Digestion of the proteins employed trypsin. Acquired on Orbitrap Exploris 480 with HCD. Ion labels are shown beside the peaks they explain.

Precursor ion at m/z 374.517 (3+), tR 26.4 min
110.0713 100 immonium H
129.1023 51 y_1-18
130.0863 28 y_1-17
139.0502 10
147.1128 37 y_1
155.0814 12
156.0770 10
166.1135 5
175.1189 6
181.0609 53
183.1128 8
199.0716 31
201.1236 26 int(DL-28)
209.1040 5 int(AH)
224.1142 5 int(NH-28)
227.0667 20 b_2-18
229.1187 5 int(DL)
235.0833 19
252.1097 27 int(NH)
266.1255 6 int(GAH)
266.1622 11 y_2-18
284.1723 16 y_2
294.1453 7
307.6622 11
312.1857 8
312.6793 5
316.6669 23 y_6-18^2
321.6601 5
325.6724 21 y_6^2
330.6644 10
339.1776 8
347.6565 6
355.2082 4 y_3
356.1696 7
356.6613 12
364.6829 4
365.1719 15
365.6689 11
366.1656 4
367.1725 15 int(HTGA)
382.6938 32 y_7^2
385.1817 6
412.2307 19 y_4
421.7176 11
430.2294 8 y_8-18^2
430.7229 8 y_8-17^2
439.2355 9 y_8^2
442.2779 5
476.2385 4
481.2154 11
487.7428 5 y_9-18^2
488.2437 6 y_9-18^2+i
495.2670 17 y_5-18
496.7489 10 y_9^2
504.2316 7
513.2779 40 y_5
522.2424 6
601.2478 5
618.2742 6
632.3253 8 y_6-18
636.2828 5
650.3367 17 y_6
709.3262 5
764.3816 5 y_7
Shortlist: {"EDLNHTGAHK": 0.99}
Elemental formula: C46H72N16O17
Bonds covered: 9 of 9
Observed mass: 1120.529 Da